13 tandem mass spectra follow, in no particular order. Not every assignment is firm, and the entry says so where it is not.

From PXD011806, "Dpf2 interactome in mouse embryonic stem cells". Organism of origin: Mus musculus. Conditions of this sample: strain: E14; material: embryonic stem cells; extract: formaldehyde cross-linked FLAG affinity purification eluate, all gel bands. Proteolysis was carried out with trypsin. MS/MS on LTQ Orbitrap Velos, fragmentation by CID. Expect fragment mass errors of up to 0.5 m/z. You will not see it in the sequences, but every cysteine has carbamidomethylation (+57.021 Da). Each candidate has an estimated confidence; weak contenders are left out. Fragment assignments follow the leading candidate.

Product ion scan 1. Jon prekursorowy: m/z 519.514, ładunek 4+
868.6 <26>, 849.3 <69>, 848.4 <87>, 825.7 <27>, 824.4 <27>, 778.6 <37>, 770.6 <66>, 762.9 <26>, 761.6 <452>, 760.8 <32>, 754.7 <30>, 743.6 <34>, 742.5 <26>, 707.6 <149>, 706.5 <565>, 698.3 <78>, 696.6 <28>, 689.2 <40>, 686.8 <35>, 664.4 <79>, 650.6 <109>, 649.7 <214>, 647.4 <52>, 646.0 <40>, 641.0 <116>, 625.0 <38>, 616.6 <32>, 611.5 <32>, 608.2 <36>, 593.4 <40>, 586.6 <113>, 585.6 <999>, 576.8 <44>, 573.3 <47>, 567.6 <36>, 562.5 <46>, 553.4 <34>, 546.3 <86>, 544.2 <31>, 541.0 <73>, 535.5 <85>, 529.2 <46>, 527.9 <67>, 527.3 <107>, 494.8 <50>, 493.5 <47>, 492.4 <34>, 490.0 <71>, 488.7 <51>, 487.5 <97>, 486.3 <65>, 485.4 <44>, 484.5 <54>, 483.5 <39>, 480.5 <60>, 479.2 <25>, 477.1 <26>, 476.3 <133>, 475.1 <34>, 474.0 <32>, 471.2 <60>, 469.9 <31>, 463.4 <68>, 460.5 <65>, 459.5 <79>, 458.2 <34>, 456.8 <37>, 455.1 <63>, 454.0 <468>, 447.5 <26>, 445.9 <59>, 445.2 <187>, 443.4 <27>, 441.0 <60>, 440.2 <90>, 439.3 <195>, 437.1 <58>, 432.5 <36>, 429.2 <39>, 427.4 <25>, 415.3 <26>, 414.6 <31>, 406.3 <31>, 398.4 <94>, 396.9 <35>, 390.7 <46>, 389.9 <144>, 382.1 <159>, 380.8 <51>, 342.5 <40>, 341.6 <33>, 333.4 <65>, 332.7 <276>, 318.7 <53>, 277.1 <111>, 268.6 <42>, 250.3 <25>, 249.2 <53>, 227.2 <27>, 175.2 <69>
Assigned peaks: y1 = 175.2, b7^2+ = 332.7, b4 = 382.1, b8^2+ or y6^2+ = 389.9, b5 = 439.3, b9^2+ = 454.0, b10^2+ = 527.3, y13^3+ = 546.3, y9^2+ = 585.6, y10^2+ or b12^2+ = 649.7, b7 = 664.4, y11^2+ = 706.5
Candidate: RPAGGPQNQFPFQFGRDR
Est. probability: 99%
Also possible: nothing close

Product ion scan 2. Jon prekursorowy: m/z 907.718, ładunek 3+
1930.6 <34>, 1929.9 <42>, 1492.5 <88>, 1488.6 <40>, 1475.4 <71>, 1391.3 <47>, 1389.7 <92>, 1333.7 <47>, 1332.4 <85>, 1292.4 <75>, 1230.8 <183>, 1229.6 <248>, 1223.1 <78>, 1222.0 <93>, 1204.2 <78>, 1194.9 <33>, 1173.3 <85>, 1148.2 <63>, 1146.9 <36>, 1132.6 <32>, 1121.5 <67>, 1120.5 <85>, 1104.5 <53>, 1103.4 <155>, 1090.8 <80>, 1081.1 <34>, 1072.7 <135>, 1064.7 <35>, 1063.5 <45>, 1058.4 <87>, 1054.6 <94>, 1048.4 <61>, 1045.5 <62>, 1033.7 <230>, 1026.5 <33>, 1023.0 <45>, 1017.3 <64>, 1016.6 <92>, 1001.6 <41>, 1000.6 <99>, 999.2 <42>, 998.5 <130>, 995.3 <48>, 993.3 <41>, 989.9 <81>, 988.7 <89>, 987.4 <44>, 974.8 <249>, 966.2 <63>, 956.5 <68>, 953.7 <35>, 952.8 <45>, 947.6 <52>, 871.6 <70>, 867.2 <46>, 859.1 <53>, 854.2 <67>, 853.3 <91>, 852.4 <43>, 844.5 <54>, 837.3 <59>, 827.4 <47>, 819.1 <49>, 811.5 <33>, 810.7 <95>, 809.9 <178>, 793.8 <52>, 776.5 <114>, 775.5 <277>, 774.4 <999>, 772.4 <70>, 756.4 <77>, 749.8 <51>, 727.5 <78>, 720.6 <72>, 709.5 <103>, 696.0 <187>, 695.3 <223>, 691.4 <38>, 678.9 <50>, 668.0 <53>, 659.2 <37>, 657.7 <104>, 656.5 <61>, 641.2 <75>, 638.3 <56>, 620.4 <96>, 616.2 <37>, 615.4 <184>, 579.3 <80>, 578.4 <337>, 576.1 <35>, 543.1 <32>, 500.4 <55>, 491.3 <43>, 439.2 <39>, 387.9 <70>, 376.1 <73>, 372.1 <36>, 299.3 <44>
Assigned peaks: y3 = 376.1, y4 = 491.3, y5 = 578.4, y5 isotope = 579.3, y11^2+ = 615.4, b6 = 656.5, b13-H2O^2+ = 657.7, y12^2+ = 695.3, b7-H2O = 709.5, b7 = 727.5, y7-H2O = 756.4, y7 = 774.4, y7 isotope = 775.5, y15^2+ = 809.9, b16^2+ = 853.3, y17^2+ = 947.6, b18^2+ = 974.8, b9 or y18-H2O^2+ = 988.7, y9-NH3 = 1000.6, y9-NH3 isotope = 1001.6, b19^2+ = 1023.0, y19^2+ = 1033.7, b20^2+ = 1072.7, b10 = 1103.4, b10 isotope = 1104.5, b22^2+ = 1173.3, y22^2+ = 1204.2, b23-NH3^2+ or b23-H2O^2+ = 1222.0, y11 = 1229.6, b13 = 1332.4, y12 = 1389.7, b14 = 1492.5
Candidate: EKGLDLATCDGGDCPDQDPVSDNSR
Est. probability: 99%
Also possible: nothing close

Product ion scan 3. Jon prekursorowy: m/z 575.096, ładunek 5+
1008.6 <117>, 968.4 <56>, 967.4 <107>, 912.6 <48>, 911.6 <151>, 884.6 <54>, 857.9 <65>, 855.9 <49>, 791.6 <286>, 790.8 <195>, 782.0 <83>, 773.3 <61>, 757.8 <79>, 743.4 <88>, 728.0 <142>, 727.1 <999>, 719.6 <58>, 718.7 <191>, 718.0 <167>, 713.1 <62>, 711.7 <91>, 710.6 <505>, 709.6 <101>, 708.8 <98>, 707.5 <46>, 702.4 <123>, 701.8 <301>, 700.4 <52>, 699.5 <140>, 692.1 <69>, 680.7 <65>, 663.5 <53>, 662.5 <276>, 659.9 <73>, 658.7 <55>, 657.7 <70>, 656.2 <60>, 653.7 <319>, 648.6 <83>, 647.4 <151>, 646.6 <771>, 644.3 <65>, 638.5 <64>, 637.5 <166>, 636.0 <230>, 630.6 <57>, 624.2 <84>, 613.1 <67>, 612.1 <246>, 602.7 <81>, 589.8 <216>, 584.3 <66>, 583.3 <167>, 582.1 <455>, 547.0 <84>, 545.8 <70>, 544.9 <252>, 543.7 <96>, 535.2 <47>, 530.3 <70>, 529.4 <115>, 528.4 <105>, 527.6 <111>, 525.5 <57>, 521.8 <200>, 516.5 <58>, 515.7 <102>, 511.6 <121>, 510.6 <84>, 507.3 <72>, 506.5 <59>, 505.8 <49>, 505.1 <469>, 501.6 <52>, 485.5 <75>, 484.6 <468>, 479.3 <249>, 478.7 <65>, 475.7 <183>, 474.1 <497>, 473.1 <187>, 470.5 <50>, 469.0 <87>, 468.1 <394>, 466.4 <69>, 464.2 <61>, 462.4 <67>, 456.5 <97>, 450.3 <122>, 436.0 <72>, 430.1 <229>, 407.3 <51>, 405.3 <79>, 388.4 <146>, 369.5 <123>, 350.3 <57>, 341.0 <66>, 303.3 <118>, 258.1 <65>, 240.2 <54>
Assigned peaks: y2 = 303.3, y13^3+ = 474.1, b9^2+ = 484.6, y9^2+ = 505.1, y4 = 529.4, y11^2+ = 582.1, b12^2+ = 612.1, y12^2+ = 646.6, b13^2+ or b6-H2O = 662.5, y6 = 699.5, y6 isotope = 700.4, y13^2+ = 710.6, b14-H2O^2+ = 718.0, b14^2+ = 727.1, b15-H2O^2+ or b23^3+ = 782.0, b15^2+ = 790.8, y8 = 911.6, y8 isotope = 912.6, b9 = 967.4, b9 isotope = 968.4, y9 = 1008.6
Candidate: KHLTTVEGTPGTTEQEGPPPDGLPEKR
Est. probability: 99%
Also possible: nothing close

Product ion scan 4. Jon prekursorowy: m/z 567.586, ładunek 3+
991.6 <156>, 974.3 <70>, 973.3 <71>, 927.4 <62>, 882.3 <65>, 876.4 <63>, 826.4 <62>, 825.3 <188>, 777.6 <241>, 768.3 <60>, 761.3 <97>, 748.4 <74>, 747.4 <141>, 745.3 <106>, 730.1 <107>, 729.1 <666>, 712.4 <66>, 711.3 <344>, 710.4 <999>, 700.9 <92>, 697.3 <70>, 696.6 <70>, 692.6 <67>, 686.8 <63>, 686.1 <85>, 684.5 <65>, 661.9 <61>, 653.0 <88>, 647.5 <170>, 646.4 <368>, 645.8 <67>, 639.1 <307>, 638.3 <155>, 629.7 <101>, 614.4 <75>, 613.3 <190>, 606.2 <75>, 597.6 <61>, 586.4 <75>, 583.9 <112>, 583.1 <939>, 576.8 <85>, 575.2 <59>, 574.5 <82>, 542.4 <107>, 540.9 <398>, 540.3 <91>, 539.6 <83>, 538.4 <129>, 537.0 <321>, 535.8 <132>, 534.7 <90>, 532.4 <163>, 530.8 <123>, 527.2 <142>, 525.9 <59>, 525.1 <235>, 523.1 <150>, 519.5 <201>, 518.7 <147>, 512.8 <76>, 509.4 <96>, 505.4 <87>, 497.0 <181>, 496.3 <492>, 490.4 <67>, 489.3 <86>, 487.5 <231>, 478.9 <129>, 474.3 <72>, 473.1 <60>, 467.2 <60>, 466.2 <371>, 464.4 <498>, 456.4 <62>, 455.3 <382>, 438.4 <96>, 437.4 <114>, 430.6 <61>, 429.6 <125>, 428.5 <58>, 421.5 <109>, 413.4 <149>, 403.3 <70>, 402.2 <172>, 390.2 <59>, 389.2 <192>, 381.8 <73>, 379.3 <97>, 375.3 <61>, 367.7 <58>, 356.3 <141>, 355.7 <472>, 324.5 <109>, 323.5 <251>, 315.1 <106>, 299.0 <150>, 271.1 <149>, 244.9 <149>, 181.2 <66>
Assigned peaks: b2 = 244.9, y6^2+ = 355.7, y3 = 379.3, y7^2+ = 413.4, y4 = 466.2, y4 isotope = 467.2, b8^2+ = 496.3, y9^2+ = 534.7, b4 = 537.0, y10^2+ = 583.1, y5 = 613.3, y5 isotope = 614.4, b11^2+ = 661.9, y6 = 710.4, y6 isotope = 711.3, y12^2+ = 729.1, y13^2+ = 777.6, y7 = 825.3, y7 isotope = 826.4, b7 = 876.4, b8 = 991.6
Candidate: M(ox)PYEPNKDPFSGM(ox)R
Est. probability: 99%
Also possible: nothing close

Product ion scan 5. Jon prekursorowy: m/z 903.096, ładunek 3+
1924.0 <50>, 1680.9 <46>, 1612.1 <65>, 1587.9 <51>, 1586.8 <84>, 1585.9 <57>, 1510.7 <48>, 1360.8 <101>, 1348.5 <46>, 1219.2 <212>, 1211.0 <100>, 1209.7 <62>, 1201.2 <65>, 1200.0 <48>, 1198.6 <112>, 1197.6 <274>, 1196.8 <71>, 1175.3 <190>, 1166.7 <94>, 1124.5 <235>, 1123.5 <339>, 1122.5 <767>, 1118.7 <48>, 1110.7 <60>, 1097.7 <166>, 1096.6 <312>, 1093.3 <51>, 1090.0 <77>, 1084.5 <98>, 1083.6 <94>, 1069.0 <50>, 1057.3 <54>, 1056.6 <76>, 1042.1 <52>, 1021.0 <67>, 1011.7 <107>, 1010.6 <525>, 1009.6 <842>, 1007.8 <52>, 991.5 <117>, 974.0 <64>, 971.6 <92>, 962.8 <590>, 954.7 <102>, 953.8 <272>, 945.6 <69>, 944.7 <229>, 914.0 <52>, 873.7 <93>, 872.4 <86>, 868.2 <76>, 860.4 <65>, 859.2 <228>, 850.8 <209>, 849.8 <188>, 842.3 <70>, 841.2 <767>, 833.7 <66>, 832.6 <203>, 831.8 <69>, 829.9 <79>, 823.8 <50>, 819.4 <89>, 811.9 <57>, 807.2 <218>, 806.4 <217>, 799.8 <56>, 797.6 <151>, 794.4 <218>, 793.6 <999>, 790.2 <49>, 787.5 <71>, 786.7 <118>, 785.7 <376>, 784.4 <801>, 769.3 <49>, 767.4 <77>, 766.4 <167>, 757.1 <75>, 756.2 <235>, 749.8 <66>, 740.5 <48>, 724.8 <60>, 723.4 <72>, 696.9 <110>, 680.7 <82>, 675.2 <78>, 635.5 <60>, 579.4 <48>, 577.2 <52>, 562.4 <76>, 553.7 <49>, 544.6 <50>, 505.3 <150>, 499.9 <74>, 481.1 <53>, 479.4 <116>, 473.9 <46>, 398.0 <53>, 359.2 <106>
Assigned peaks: y3 = 359.2, y10^2+ = 505.3, y13^2+ = 680.7, b12^2+ = 756.2, b6 or y8-H2O = 766.4, y8 = 784.4, y15^2+ = 793.6, b13-H2O^2+ = 797.6, b13^2+ = 806.4, b14-H2O^2+ = 841.2, b14^2+ = 849.8, y16^2+ = 859.2, y17-H2O^2+ = 914.0, b16^2+ = 962.8, y18^2+ = 971.6, b8 = 991.5, y10 = 1009.6, y10 isotope = 1010.6, y11 = 1096.6, y11 isotope = 1097.7, b20^2+ = 1118.7, b9 = 1122.5, b9 isotope = 1123.5, b21^2+ = 1175.3, y12 = 1197.6, y12 isotope = 1198.6, y13 = 1360.8, b12 = 1510.7, y15 = 1585.9
Candidate: GYM(ox)QRNPQMPQYTSPQPGSALSPR
Est. probability: 95%
Also possible: nothing close

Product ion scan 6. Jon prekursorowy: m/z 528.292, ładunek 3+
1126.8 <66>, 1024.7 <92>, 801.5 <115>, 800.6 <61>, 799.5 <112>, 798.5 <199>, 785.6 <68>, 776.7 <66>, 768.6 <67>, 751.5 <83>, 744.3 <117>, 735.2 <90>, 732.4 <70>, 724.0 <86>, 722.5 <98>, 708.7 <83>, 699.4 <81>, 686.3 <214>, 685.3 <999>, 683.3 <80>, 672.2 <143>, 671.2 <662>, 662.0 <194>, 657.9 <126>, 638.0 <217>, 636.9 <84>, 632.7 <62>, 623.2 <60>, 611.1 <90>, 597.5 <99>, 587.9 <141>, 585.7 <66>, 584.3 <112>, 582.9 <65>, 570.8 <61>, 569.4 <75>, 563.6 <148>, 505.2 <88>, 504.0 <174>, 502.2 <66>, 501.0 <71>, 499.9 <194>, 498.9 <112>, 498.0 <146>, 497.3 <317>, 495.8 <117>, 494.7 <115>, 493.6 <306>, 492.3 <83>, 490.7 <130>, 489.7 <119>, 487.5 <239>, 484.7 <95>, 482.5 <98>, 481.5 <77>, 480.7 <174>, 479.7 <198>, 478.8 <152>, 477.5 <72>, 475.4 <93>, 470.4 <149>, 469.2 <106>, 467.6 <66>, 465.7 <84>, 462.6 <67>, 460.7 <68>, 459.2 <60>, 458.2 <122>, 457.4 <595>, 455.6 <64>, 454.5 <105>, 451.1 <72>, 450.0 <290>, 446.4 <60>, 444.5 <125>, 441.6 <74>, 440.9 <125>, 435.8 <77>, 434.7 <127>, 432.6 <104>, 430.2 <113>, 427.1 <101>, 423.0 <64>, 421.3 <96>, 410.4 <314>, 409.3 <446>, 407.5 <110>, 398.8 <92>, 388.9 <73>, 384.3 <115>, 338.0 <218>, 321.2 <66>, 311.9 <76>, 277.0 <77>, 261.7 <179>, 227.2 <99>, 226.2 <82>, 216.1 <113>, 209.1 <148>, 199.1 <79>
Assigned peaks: y2-NH3 = 321.2, y3 = 409.3, b8^2+ = 450.0, y9^2+ = 563.6, b10^2+ = 587.9, y11^2+ = 671.2, y5 = 685.3, y5 isotope = 686.3, y12^2+ = 735.2, b7 = 785.6, y6 = 798.5, y6 isotope = 799.5, y8 = 1024.7
Candidate: NKSKTPEIYLAYR
Est. probability: 99%
Also possible: nothing close

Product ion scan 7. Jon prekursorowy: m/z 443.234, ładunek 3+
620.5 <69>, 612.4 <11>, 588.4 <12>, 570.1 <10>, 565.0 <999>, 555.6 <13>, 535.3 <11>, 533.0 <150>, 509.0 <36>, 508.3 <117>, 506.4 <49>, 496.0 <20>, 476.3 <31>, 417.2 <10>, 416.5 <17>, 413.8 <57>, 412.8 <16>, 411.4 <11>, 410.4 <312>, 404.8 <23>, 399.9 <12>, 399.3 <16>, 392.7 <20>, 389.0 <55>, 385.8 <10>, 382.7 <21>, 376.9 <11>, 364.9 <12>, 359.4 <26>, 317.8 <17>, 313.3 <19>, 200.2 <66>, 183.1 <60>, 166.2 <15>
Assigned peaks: b2-NH3 = 183.1, b2 = 200.2, y3 = 359.4, b8-H2O^2+ = 476.3, y4 = 506.4, y8^2+ = 508.3, b9-H2O^2+ = 533.0, y9^2+ = 565.0
Candidate: AQIM(ox)AYKM(ox)LAR
Est. probability: 99%
Also possible: nothing close

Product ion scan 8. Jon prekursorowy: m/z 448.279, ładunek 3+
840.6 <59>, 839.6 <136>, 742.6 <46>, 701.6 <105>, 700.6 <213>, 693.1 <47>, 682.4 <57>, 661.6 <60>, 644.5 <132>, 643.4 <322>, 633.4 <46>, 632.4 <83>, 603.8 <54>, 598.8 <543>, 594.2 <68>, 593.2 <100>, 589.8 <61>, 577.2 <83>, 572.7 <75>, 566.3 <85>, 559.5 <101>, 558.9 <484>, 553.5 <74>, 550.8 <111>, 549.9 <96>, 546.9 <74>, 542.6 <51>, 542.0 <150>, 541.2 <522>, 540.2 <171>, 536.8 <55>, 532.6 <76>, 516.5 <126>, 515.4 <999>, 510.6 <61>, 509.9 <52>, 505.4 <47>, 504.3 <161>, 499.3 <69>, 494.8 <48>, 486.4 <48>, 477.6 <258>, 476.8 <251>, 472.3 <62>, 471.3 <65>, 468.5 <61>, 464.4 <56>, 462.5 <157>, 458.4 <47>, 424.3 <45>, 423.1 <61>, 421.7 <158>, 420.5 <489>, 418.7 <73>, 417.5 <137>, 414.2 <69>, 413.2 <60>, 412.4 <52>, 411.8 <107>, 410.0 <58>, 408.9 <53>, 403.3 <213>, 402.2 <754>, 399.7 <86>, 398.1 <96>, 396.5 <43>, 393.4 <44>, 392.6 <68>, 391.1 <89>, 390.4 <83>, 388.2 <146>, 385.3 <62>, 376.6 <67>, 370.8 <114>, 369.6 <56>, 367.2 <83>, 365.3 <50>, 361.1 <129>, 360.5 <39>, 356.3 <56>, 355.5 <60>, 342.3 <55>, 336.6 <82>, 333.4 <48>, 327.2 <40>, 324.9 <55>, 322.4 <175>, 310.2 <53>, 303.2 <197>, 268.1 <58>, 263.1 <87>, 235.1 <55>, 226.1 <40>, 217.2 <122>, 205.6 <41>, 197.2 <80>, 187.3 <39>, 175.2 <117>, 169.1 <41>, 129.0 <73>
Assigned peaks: y1 = 175.2, a2 = 235.1, b2 = 263.1, y2 = 303.2, y5^2+ = 322.4, b3 = 391.1, y3 = 402.2, y3 isotope = 403.3, y7^2+ = 420.5, b8-H2O^2+ = 462.5, b8^2+ = 471.3, y8^2+ = 476.8, b4 = 504.3, b4 isotope = 505.4, y4 = 515.4, y4 isotope = 516.5, y9^2+ = 541.2, y10^2+ = 598.8, y5 = 643.4, y5 isotope = 644.5, b6-H2O = 682.4, y6 = 742.6, y7 = 839.6, y7 isotope = 840.6
Candidate: FDKLPVKIVQR
Est. probability: 99%
Also possible: nothing close

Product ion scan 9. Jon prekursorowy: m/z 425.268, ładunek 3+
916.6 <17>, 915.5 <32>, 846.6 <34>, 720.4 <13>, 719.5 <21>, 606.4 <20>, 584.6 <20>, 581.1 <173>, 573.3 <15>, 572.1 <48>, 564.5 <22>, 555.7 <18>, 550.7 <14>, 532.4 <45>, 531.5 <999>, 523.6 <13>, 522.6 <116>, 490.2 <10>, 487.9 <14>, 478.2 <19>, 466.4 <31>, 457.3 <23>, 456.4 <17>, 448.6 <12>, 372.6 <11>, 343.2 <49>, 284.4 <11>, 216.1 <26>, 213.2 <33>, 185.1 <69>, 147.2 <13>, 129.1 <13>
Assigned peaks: a2 = 185.1, b2 = 213.2, y3 = 343.2, b8-H2O^2+ = 457.3, b8^2+ = 466.4, y9-H2O^2+ = 522.6, y9^2+ = 531.5, b10^2+ = 564.5, y10-H2O^2+ = 572.1, y10^2+ = 581.1, y7 = 846.6
Candidate: LVSKFDKLPVK
Est. probability: 99%
Also possible: nothing close

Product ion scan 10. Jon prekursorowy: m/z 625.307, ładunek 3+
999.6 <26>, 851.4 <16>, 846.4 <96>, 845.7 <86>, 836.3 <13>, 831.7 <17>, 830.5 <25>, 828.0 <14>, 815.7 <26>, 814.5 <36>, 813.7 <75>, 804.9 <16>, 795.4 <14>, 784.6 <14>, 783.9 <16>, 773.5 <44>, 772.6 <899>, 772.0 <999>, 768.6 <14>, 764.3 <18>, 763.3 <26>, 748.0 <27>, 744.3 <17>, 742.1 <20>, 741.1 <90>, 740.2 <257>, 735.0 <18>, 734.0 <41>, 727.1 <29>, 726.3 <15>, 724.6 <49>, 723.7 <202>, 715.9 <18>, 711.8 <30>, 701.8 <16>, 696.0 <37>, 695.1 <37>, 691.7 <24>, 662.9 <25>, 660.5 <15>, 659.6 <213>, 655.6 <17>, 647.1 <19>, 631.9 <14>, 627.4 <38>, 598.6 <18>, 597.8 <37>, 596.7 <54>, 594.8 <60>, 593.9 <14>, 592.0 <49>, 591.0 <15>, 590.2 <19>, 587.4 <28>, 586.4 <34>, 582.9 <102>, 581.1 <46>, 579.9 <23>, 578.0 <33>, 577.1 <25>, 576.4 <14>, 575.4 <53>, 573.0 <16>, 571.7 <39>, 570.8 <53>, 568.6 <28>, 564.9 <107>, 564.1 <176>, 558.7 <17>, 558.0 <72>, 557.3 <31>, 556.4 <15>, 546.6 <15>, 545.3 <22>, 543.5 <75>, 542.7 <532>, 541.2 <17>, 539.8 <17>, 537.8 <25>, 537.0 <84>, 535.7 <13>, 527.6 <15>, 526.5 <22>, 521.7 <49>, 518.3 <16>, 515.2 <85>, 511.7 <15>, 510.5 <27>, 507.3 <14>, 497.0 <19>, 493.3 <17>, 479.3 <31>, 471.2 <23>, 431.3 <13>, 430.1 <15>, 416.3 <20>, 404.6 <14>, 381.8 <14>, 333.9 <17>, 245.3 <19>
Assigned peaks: y15^3+ = 515.2, y10^2+ = 542.7, b6 = 557.3, y16^3+ = 564.1, y12^2+ = 659.6, y13^2+ = 695.1, y14^2+ = 723.7, y15^2+ = 772.0, y8 = 830.5, y8 isotope = 831.7, y16^2+ = 845.7
Candidate: SPM(ox)PGAAYPRPGM(ox)LPGSR
Est. probability: 95%
Also possible: nothing close

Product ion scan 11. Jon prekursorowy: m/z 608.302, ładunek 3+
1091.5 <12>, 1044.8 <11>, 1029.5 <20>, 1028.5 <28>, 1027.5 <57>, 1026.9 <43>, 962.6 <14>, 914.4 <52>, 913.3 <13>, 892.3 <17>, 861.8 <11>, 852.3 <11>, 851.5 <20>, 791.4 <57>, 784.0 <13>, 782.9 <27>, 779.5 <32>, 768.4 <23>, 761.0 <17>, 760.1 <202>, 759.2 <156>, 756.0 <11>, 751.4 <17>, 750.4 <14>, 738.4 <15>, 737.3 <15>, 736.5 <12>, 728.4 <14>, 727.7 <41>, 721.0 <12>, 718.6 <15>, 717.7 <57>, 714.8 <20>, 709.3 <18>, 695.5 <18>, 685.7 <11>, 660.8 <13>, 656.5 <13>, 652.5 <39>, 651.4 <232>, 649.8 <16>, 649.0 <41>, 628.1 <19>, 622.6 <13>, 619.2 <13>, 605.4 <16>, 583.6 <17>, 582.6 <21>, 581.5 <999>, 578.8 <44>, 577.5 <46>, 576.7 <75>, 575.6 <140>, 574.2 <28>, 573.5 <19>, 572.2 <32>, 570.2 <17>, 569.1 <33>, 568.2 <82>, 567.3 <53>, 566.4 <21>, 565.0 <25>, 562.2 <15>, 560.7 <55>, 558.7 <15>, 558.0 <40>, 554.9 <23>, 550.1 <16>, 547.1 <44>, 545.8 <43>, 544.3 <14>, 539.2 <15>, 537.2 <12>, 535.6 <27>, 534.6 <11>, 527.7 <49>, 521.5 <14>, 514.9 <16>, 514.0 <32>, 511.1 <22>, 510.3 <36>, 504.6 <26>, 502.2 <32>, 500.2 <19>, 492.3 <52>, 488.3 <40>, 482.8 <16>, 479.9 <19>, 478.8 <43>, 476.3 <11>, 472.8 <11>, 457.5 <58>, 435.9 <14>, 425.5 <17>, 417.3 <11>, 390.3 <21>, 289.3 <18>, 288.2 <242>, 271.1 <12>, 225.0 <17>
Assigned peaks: y2 = 288.2, y4 = 488.3, b4-NH3 = 510.3, y9^2+ = 575.6, y10^2+ = 649.0, y5 = 651.4, y5 isotope = 652.5, b12-H2O^2+ = 759.2, b12^2+ = 768.4, y6 = 779.5
Candidate: QNFHM(ox)EQLKYAELR
Est. probability: 99%
Also possible: nothing close

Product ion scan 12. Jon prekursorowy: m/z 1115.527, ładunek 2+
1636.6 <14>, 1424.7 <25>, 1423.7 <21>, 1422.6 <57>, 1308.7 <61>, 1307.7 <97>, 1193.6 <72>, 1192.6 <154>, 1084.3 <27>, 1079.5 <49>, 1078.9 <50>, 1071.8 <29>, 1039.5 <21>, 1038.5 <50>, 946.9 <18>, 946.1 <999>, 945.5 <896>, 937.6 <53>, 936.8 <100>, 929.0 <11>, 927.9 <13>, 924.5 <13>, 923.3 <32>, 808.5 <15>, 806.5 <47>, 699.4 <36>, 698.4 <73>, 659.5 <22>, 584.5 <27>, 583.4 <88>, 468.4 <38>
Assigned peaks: y6 = 659.5, y7 = 806.5, b9 = 923.3, y17-H2O^2+ = 936.8, y17^2+ = 945.5, b10 = 1038.5, b10 isotope = 1039.5, y11 = 1192.6, y11 isotope = 1193.6, y12 = 1307.7, y12 isotope = 1308.7, y13 = 1422.6, y13 isotope = 1423.7, b14 = 1424.7
Candidate: GAPDPRVDDDSLGEFPVSNSR
Est. probability: 90%
Also possible: nothing close

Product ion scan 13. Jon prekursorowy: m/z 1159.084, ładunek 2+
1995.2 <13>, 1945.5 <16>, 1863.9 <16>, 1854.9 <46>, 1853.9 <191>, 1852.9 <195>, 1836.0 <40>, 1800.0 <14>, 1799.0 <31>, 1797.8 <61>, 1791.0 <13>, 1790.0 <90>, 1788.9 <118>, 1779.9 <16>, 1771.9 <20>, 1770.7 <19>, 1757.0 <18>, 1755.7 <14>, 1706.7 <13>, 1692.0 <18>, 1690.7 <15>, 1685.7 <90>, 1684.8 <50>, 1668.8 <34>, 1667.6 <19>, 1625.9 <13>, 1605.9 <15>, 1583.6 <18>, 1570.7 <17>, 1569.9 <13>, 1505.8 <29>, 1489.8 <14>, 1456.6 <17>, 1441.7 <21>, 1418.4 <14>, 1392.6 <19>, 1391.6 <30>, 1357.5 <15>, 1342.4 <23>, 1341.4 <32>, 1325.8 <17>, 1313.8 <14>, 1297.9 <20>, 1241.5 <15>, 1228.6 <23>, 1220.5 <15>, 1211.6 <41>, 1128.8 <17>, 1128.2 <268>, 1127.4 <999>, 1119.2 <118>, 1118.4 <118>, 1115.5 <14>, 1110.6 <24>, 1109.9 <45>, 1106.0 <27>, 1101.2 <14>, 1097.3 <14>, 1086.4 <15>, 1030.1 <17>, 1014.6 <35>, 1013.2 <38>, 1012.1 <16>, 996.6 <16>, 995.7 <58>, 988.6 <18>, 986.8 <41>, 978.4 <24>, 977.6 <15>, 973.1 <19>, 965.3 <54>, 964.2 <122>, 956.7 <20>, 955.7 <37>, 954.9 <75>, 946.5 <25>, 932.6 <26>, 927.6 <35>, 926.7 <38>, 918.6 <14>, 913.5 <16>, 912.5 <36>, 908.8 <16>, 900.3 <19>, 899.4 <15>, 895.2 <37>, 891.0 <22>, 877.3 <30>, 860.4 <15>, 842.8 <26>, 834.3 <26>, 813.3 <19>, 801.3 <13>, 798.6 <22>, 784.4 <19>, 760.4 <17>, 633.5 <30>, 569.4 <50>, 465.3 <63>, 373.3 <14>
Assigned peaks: none
Candidate: no confident match